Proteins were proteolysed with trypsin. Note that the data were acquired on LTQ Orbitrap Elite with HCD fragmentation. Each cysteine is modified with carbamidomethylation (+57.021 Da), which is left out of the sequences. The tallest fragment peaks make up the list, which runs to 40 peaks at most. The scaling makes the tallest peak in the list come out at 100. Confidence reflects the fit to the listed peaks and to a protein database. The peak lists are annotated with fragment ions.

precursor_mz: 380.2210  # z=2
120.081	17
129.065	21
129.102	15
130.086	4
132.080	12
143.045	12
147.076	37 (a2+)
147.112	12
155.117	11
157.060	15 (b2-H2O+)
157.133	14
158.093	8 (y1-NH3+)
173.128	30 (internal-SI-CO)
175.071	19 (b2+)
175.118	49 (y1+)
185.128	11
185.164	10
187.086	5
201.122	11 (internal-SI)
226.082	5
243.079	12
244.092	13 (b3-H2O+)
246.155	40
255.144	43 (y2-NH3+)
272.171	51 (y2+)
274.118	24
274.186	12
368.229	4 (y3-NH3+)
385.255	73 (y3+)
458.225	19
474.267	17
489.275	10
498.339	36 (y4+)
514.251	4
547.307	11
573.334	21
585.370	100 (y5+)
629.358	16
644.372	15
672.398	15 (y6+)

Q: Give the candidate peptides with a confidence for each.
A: SSSILPR
Confidence: secure

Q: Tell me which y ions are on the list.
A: y1, y2, y3, y4, y5 and y6.

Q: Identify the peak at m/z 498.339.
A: That peak, m/z 498.339, is y4+: the last 4 residues (ILPR), charge 1+.

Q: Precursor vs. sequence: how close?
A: Error -1.6 ppm vs. calculated m/z 380.2216.

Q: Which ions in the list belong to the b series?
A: b2.